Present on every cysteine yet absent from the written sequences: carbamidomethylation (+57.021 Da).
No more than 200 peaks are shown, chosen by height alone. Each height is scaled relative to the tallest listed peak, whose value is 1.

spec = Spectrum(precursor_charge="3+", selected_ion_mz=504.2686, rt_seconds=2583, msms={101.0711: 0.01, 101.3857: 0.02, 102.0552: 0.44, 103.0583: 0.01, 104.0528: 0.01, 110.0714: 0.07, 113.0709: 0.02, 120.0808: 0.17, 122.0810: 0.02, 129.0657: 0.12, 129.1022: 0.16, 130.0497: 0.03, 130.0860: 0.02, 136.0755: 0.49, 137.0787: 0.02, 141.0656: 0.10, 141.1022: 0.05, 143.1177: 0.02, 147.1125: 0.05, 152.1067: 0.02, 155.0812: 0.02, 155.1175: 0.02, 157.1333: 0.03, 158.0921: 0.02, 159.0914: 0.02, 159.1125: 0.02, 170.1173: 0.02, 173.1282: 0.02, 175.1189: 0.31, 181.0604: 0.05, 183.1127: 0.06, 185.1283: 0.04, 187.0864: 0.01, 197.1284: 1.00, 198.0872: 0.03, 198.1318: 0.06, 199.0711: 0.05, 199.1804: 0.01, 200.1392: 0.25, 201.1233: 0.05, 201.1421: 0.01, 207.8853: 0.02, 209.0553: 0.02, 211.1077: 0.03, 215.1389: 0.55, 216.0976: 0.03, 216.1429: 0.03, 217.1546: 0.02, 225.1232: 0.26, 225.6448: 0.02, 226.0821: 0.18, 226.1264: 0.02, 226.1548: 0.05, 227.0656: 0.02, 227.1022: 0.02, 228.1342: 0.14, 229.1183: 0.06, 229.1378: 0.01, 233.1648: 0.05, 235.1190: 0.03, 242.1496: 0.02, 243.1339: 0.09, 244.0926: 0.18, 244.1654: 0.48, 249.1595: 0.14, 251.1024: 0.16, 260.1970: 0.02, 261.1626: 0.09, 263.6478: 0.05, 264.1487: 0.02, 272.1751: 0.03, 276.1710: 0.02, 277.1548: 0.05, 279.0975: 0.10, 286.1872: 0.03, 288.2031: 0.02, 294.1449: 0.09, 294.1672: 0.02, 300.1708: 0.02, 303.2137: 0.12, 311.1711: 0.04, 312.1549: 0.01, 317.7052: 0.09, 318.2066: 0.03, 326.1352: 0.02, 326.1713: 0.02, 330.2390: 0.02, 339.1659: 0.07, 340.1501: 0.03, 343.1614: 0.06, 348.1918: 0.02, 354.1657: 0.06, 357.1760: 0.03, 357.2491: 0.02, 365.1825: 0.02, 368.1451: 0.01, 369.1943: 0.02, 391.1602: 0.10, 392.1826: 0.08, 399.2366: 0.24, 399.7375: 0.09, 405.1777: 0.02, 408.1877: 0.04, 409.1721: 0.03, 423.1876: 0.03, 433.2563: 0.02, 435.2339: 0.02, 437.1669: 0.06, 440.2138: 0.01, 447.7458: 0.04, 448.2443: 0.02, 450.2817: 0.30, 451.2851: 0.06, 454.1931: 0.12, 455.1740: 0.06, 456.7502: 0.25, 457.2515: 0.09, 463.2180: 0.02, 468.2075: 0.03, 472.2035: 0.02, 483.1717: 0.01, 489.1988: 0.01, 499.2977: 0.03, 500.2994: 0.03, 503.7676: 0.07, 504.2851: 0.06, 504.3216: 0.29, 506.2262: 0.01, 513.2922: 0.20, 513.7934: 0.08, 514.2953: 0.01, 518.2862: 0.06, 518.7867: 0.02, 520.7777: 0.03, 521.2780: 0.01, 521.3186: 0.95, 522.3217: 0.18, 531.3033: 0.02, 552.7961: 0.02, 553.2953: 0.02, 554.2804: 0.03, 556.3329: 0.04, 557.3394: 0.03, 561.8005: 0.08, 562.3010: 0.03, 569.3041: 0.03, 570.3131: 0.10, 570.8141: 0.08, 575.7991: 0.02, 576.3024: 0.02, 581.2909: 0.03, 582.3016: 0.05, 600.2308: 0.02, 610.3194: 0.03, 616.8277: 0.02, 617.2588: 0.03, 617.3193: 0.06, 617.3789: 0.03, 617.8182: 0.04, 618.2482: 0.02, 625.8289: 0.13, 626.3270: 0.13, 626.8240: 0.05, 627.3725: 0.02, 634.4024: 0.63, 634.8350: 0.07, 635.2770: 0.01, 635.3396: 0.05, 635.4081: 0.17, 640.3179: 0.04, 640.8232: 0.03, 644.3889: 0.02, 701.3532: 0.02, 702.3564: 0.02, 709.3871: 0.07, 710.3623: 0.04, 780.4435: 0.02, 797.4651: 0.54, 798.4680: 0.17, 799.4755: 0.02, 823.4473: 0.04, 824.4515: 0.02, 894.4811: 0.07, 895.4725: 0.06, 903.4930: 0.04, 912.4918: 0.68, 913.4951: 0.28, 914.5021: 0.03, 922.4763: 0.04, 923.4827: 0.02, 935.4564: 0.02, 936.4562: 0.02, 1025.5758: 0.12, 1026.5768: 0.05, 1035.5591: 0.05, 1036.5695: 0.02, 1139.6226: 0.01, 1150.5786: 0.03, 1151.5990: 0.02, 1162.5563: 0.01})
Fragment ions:
  175.1189 y1 +R
  303.2137 y2 +K
  450.2817 y3 +F
  225.6448 y3^2
  521.3186 y4 +A
  261.1626 y4^2
  634.4024 y5 +L
  317.7052 y5^2
  797.4651 y6 +Y
  399.2366 y6^2
  912.4918 y7 +D
  456.7502 y7^2
  1025.5758 y8 +L
  513.2922 y8^2
  1139.6226 y9 +N
  570.3131 y9^2
  634.8350 y10^2 +E
  243.1339 b2 +EL
  158.0921 y1-NH3
  286.1872 y2-NH3
  433.2563 y3-NH3
  617.3789 y5-NH3
  780.4435 y6-NH3
  894.4811 y7-H2O
  895.4725 y7-NH3
  447.7458 y7-H2O^2
  561.8005 y9-NH3^2
  625.8289 y10-H2O^2
  626.3270 y10-NH3^2
  225.1232 b2-H2O
  354.1657 b3-H2O
  468.2075 b4-H2O
  581.2909 b5-H2O
  102.0552 a1
  215.1389 a2
  157.1333 internal LA-CO
  185.1283 internal LA
  200.1392 internal NL-CO
  201.1233 internal LD-CO
  216.0976 internal EN-CO
  226.0821 internal EN-H2O
  228.1342 internal NL
  229.1183 internal LD
  244.0926 internal EN
  249.1595 internal YL-CO
  251.1024 internal DY-CO
  276.1710 internal FK
  277.1548 internal YL
  279.0975 internal DY
  339.1659 internal LEN-H2O
  343.1614 internal NLD
  348.1918 internal YLA
  357.1760 internal LEN
  392.1826 internal LDY
  463.2180 internal DYLA
  472.2035 internal ENLD
  506.2262 internal NLDY
  120.0808 F immonium
  136.0755 Y immonium
  103.0583 a1 13C
  137.0787 Y immonium 13C
  201.1421 internal NL-CO 13C
  216.1429 a2 13C
  226.1264 b2-H2O 13C
  229.1378 internal NL 13C
  318.2066 y5^2 13C
  399.7375 y6^2 13C
  448.2443 y7-H2O^2 13C
  451.2851 y3 13C
  457.2515 y7^2 13C
  513.7934 y8^2 13C
  514.2953 y8^2 13C2
  522.3217 y4 13C
  562.3010 y9-NH3^2 13C
  570.8141 y9^2 13C
  626.8240 y10-NH3^2 13C
  635.3396 y10^2 13C
  798.4680 y6 13C
  799.4755 y6 13C2
  913.4951 y7 13C
  914.5021 y7 13C2
  1026.5768 y8 13C
Match: ELENLDYLAFKR [99%]
Modifications: none; Chemical formula: C69H107N17O21; Backbone bonds with an ion: 10 of 11; Order not fixed by the main ion series: E1-L2

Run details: The specimen is from Homo sapiens. Deep label-free proteomics of cardiac biopsies taken during mitral valve surgery from patients with mitral valve regurgitation and dilated left atrium but no atrial fibrillation, comparing right atrium, left atrium and left ventricle. These runs cover only right atrial biopsies from three individuals, each pre-fractionated into 12 high-pH fractions. Proteolytic enzyme: trypsin. Tandem mass spectra were obtained on Q Exactive by means of HCD fragmentation.